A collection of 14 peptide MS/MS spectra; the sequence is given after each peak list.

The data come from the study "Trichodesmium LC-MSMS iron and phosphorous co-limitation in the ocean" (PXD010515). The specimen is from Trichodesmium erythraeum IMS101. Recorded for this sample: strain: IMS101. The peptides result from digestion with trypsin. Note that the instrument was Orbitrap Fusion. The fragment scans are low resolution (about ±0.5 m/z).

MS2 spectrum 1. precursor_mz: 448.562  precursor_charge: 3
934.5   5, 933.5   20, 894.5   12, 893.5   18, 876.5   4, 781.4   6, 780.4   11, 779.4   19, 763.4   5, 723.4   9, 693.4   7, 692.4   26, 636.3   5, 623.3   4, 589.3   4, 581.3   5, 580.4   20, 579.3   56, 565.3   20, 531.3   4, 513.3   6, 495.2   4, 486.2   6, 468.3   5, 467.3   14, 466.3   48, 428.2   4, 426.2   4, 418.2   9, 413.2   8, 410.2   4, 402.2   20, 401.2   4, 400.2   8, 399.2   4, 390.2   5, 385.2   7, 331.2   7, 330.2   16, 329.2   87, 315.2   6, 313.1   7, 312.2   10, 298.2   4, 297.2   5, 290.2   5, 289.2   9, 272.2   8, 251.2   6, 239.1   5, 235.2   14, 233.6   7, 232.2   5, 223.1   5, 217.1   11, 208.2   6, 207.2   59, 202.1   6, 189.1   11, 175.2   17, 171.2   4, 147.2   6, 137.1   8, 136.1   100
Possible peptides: {"AYSENSLLHPGR": 0.99}
Molecular formula: C58H90N18O19
Calculated mass: 1342.6630 Da
Matched peaks: 175.2 -> y1; 232.2 -> y2; 329.2 -> y3; 466.3 -> y4; 233.6 -> y4++; 579.3 -> y5; 692.4 -> y6; 779.4 -> y7; 390.2 -> y7++; 893.5 -> y8; 235.2 -> b2; 565.3 -> b5; 312.2 -> y3-NH3; 876.5 -> y8-NH3; 217.1 -> b2-H2O; 207.2 -> a2; 136.1 -> immonium Y; 467.3 -> y4 isotope; 580.4 -> y5 isotope; 693.4 -> y6 isotope; 780.4 -> y7 isotope; 894.5 -> y8 isotope

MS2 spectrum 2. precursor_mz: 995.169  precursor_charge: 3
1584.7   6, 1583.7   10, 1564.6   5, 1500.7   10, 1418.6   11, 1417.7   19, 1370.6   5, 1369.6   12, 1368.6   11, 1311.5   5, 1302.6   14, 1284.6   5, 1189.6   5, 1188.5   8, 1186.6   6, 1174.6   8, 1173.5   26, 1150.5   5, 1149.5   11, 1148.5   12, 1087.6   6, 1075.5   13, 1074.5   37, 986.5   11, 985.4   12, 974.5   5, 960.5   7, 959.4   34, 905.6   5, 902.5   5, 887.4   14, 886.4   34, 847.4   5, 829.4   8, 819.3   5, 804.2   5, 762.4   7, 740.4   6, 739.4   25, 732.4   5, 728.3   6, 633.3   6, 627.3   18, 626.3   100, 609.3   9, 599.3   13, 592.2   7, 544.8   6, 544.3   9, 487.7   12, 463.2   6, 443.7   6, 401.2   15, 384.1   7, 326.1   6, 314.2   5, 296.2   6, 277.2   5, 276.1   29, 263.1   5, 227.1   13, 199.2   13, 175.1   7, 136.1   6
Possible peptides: {"LTPEVVAHVNQLVSQGYYVGTEHADTR": 0.99}
Molecular formula: C131H203N37O43
Calculated mass: 2982.4835 Da
Matched peaks: 175.1 -> y1; 276.1 -> y2; 599.3 -> y5; 728.3 -> y6; 886.4 -> y8; 443.7 -> y8++; 985.4 -> y9; 1148.5 -> y10; 1311.5 -> y11; 1368.6 -> y12; 1583.7 -> y14; 1173.5 -> y21++; 847.4 -> b8; 1188.5 -> b11; 1284.6 -> b12-NH3; 136.1 -> immonium Y; 887.4 -> y8 isotope; 1149.5 -> y10 isotope; 1189.6 -> b11 isotope; 1369.6 -> y12 isotope; 1584.7 -> y14 isotope

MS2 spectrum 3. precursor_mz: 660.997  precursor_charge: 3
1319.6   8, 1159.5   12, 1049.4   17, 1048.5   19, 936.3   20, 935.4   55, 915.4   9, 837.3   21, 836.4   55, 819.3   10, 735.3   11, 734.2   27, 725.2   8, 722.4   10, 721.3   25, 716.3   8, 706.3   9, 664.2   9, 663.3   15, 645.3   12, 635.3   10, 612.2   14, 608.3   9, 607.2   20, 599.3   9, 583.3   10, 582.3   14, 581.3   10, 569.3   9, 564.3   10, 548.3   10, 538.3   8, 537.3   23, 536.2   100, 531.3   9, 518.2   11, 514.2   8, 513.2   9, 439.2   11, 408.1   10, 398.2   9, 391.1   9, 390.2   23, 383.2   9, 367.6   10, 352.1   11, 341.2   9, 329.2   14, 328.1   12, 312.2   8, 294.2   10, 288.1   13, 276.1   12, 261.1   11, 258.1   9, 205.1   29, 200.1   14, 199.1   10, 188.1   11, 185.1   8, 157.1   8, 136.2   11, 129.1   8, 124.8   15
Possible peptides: {"GM(ox)FPTIAAQIVDNAPYEK": 0.99}
Molecular formula: C89H137N21O28S
Calculated mass: 1979.9663 Da
Matched peaks: 276.1 -> y2; 439.2 -> y3; 536.2 -> y4; 607.2 -> y5; 721.3 -> y6; 836.4 -> y7; 935.4 -> y8; 1048.5 -> y9; 205.1 -> b2; 352.1 -> b3; 663.3 -> b6; 734.2 -> b7; 129.1 -> y1-H2O; 258.1 -> y2-H2O; 518.2 -> y4-H2O; 819.3 -> y7-NH3; 1159.5 -> y10-NH3; 645.3 -> b6-H2O; 915.4 -> b9-H2O; 564.3 -> b11-H2O++; 635.3 -> a6; 706.3 -> a7; 716.3 -> b7-H2O or y13++; 537.3 -> y4 isotope; 608.3 -> y5 isotope; 722.4 -> y6 isotope; 735.3 -> b7 isotope; 837.3 -> y7 isotope; 936.3 -> y8 isotope

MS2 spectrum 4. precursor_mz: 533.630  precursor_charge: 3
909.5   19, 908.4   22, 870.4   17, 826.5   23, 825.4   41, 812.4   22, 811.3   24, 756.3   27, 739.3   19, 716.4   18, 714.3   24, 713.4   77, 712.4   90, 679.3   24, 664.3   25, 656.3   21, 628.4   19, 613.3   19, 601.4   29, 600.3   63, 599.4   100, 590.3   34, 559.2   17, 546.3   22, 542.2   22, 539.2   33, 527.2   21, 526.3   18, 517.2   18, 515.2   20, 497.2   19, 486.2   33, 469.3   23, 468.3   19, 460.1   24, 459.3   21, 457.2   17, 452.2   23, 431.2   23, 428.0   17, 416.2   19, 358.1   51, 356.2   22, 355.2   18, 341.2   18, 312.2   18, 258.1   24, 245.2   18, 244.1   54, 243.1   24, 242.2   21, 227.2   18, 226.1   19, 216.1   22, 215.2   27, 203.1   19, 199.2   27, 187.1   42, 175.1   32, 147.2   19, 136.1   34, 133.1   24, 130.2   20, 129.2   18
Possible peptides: {"ITNSQETLIIQNPK": 0.99}
Molecular formula: C69H119N19O24
Calculated mass: 1597.8675 Da
Matched peaks: 147.2 -> y1; 244.1 -> y2; 358.1 -> y3; 486.2 -> y4; 599.4 -> y5; 712.4 -> y6; 825.4 -> y7; 215.2 -> b2; 416.2 -> b4; 226.1 -> y2-H2O; 341.2 -> y3-NH3; 468.3 -> y4-H2O; 527.2 -> b5-NH3; 756.3 -> b7-H2O; 187.1 -> a2; 826.5 -> y7 isotope

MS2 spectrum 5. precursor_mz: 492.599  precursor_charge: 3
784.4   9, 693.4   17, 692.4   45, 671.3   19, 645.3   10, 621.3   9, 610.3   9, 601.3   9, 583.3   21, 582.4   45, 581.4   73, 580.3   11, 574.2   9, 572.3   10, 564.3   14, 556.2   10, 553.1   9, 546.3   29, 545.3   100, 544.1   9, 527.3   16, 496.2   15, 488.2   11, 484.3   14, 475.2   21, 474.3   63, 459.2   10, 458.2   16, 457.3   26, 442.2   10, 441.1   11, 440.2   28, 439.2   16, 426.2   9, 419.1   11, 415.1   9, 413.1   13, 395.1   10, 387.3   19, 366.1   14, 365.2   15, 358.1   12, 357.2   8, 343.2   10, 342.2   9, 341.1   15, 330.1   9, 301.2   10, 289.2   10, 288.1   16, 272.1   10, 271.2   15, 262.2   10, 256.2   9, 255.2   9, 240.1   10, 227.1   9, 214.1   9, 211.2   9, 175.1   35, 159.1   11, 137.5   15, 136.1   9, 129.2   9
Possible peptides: {"VNQDVDLFASVLR": 0.99}
Molecular formula: C65H106N18O21
Calculated mass: 1474.7780 Da
Matched peaks: 175.1 -> y1; 288.1 -> y2; 387.3 -> y3; 474.3 -> y4; 545.3 -> y5; 692.4 -> y6; 214.1 -> b2; 556.2 -> b5; 671.3 -> b6; 784.4 -> b7; 439.2 -> b4-H2O; 440.2 -> b4-NH3; 441.1 -> b4-NH3 isotope; 475.2 -> y4 isotope; 546.3 -> y5 isotope; 693.4 -> y6 isotope

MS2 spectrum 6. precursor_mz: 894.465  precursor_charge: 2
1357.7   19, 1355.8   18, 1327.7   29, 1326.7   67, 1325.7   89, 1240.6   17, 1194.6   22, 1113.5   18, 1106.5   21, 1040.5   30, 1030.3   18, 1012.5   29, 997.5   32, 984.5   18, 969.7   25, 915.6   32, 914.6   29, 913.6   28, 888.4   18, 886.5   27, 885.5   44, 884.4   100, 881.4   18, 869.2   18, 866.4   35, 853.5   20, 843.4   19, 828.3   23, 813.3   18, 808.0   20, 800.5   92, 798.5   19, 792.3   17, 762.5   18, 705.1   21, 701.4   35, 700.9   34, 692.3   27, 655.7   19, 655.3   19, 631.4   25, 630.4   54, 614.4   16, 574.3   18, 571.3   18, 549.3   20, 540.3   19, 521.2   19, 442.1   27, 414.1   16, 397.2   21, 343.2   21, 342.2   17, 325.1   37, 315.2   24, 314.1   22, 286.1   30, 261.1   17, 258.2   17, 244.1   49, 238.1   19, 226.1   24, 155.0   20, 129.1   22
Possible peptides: {"M(ox)ATDLKDLAEIQQAPK": 0.90}
Molecular formula: C76H130N20O27S
Calculated mass: 1786.9135 Da
Matched peaks: 244.1 -> y2; 315.2 -> y3; 571.3 -> y5; 813.3 -> y7; 884.4 -> y8; 997.5 -> y9; 1240.6 -> y11; 129.1 -> y1-H2O; 226.1 -> y2-H2O

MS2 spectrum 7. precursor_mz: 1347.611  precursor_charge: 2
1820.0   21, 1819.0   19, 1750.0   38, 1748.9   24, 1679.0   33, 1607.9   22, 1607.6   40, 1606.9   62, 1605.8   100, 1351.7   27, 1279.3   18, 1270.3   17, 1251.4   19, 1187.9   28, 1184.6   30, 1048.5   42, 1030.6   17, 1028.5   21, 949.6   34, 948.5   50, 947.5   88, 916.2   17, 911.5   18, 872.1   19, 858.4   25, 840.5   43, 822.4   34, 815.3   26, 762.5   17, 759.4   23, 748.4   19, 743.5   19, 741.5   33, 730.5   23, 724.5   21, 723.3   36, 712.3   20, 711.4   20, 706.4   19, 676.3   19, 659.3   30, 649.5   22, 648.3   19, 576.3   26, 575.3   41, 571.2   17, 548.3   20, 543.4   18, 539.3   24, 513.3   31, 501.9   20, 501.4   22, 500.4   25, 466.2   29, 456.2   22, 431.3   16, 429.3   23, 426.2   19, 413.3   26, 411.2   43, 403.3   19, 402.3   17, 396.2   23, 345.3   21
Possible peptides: {"EESTQTTVAAAPTETETPSDSSETPK": 0.90}
Molecular formula: C109H176N28O51
Calculated mass: 2693.2039 Da
Matched peaks: 345.3 -> y3; 1048.5 -> y10; 1605.8 -> y15; 1819.0 -> y18; 575.3 -> b5; 676.3 -> b6; 456.2 -> y4-H2O; 543.4 -> y5-H2O; 1030.6 -> y10-H2O; 429.3 -> b4-H2O; 659.3 -> b6-NH3; 759.4 -> b7-H2O; 858.4 -> b8-H2O; 648.3 -> y6 or a6; 947.5 -> y9 or b9; 1606.9 -> y15 isotope; 1820.0 -> y18 isotope

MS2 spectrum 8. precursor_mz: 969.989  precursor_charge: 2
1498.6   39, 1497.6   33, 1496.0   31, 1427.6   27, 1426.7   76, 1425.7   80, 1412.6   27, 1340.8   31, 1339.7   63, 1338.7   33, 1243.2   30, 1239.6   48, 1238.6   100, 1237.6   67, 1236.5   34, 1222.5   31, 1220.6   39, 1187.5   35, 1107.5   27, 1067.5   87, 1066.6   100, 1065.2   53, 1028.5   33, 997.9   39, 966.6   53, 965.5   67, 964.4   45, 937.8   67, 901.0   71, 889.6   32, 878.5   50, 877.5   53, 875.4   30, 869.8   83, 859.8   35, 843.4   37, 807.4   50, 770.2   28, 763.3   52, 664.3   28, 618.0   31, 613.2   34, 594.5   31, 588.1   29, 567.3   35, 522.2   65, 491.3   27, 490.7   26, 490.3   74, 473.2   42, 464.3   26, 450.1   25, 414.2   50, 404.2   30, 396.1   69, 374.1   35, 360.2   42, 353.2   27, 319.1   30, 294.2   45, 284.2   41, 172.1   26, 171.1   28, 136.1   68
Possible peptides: {"AVIC(cam)ASTGNTSAAAAAYALR": 0.90}
Molecular formula: C81H135N25O28S
Calculated mass: 1937.9629 Da
Matched peaks: 522.2 -> y4; 664.3 -> y6; 877.5 -> y9; 964.4 -> y10; 1065.2 -> y11; 1236.5 -> y13; 1496.0 -> y16; 171.1 -> b2; 284.2 -> b3; 136.1 -> immonium Y

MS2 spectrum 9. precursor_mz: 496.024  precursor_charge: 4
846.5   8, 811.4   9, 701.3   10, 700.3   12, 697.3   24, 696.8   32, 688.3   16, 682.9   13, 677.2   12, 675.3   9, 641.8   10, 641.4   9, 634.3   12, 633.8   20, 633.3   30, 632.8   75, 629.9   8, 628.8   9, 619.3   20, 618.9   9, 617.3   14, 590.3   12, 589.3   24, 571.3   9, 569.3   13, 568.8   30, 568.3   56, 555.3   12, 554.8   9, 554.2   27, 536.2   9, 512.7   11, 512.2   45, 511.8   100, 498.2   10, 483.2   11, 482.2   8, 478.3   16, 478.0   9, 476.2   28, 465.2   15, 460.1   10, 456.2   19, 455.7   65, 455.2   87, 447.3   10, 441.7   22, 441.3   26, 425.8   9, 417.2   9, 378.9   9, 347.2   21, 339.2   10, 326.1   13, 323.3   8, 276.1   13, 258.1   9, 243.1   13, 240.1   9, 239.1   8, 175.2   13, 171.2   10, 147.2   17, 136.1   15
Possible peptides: {"RAGLRPEEILEQIEAEK": 0.99}
Molecular formula: C85H145N25O29
Calculated mass: 1980.0640 Da
Matched peaks: 147.2 -> y1; 276.1 -> y2; 347.2 -> y3; 476.2 -> y4; 589.3 -> y5; 846.5 -> y7; 554.2 -> b5; 455.2 -> b8++; 511.8 -> b9++; 568.3 -> b10++; 632.8 -> b11++; 696.8 -> b12++; 258.1 -> y2-H2O; 571.3 -> y5-H2O; 700.3 -> y6-NH3; 590.3 -> y5 isotope

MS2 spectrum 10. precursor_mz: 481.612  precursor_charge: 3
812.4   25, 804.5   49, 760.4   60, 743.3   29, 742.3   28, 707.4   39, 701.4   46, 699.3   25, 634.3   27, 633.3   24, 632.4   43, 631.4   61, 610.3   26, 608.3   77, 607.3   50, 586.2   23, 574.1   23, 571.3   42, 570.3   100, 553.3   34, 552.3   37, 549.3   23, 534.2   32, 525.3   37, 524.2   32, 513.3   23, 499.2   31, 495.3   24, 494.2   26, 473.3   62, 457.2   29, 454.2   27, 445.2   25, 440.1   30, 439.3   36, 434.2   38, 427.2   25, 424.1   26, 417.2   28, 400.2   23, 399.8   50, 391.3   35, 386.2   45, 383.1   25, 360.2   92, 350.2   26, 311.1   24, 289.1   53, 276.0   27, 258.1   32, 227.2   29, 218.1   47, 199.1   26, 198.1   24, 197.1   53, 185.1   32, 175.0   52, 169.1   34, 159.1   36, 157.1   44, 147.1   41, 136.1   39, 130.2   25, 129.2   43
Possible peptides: {"EKQIAIESALAAAK": 0.90, "KEQIAIESALAAAK": 0.05}
Molecular formula: C63H111N17O21
Calculated mass: 1441.8140 Da
Matched peaks, taking the likeliest candidate: 147.1 -> y1; 218.1 -> y2; 289.1 -> y3; 360.2 -> y4; 473.3 -> y5; 631.4 -> y7; 760.4 -> y8; 258.1 -> b2; 386.2 -> b3; 499.2 -> b4; 570.3 -> b5; 812.4 -> b7; 742.3 -> y8-H2O; 571.3 -> b5 isotope

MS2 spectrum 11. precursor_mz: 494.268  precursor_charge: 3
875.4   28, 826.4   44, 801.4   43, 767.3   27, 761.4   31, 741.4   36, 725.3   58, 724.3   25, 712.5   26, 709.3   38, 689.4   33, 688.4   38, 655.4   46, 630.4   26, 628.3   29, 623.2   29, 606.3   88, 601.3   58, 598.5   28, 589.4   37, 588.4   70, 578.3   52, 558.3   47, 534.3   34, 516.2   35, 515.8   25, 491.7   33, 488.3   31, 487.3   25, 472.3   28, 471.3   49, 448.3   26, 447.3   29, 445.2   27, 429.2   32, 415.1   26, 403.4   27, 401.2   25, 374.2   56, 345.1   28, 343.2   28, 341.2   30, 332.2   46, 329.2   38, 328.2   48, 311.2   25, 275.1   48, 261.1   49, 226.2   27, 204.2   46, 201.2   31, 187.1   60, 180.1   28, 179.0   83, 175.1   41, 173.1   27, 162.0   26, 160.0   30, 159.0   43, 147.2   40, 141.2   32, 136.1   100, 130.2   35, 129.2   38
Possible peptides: {"RYQGTYGPAIVAGK": 0.99}
Molecular formula: C67H105N19O19
Calculated mass: 1479.7834 Da
Matched peaks: 147.2 -> y1; 204.2 -> y2; 275.1 -> y3; 374.2 -> y4; 487.3 -> y5; 558.3 -> y6; 655.4 -> y7; 328.2 -> y7++; 712.5 -> y8; 875.4 -> y9; 606.3 -> b5; 826.4 -> b7; 630.4 -> b12-H2O++; 129.2 -> a1 or y1-H2O; 136.1 -> immonium Y

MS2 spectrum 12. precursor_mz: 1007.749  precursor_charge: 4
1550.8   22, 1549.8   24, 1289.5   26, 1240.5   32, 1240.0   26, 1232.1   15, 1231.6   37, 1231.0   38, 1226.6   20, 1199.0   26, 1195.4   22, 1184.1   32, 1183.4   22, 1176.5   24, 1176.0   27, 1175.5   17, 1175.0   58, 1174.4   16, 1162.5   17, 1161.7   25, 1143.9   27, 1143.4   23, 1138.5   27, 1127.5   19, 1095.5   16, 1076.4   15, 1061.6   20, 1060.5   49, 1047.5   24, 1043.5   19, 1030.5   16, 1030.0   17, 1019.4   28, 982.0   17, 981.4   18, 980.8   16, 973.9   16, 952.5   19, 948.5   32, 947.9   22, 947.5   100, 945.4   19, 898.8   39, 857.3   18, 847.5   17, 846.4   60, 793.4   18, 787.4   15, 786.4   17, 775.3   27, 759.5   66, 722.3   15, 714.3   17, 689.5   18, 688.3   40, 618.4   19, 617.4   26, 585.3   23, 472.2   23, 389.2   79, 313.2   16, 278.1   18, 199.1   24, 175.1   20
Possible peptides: {"VVIGGIM(ox)EHIEEAGIHSGDSAC(cam)SIPYQTLTSAAVETIR": 0.90}
Molecular formula: C172H279N47O60S2
Calculated mass: 4026.9667 Da
Matched peaks: 175.1 -> y1; 389.2 -> y3; 617.4 -> y5; 688.3 -> y6; 759.5 -> y7; 846.4 -> y8; 947.5 -> y9; 1060.5 -> y10; 1161.7 -> y11; 1549.8 -> y14; 775.3 -> y14++; 945.4 -> y27+++; 199.1 -> b2; 952.5 -> b9; 981.4 -> b19++; 1183.4 -> b23++; 1240.5 -> b24++; 1043.5 -> y10-NH3; 1047.5 -> b10-H2O; 1176.5 -> b11-H2O; 1174.4 -> b23-H2O++; 1231.0 -> b24-H2O++; 1289.5 -> y24++ or y12; 689.5 -> y6 isotope; 847.5 -> y8 isotope; 1061.6 -> y10 isotope; 1162.5 -> y11 isotope; 1550.8 -> y14 isotope

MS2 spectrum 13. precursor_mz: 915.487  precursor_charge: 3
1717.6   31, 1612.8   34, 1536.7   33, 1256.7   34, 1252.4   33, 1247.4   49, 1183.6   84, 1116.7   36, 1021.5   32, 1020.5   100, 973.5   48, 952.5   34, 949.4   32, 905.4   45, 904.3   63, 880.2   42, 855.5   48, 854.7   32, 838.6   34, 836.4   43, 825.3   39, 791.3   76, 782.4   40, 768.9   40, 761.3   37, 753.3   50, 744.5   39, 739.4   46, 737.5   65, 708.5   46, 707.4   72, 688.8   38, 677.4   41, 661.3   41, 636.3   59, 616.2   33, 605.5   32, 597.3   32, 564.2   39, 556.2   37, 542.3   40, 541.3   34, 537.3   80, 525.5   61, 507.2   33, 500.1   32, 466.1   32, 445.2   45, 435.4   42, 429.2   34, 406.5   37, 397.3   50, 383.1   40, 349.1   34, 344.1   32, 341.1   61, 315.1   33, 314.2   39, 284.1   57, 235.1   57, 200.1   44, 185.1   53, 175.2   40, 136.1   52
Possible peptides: {"VIAILNIIC(cam)SLSSLNNDINTC(cam)QIR": 0.90}
Molecular formula: C116H202N34O38S2
Calculated mass: 2743.4361 Da
Matched peaks: 175.2 -> y1; 677.4 -> y5; 791.3 -> y6; 904.3 -> y7; 1247.4 -> y10; 284.1 -> b3; 397.3 -> b4; 737.5 -> b7; 185.1 -> a2; 905.4 -> y7 isotope

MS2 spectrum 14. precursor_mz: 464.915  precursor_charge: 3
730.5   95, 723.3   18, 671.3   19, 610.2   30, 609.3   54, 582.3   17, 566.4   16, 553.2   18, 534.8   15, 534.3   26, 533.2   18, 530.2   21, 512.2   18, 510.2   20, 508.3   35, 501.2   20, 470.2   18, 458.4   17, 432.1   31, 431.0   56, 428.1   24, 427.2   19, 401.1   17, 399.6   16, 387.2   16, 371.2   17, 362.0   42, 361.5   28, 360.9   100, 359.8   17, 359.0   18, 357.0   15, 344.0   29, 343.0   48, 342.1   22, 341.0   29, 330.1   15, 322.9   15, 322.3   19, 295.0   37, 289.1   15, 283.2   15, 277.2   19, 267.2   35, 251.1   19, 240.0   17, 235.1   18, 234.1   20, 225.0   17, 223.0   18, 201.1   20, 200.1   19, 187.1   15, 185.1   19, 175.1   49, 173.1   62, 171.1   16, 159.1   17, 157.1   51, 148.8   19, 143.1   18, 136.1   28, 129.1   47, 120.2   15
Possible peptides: {"ALEKDNLTWFR": 0.99}
Molecular formula: C64H97N17O18
Calculated mass: 1391.7197 Da
Matched peaks: 175.1 -> y1; 322.3 -> y2; 508.3 -> y3; 609.3 -> y4; 185.1 -> b2; 671.3 -> b6; 157.1 -> a2 or y1-H2O; 120.2 -> immonium F; 159.1 -> immonium W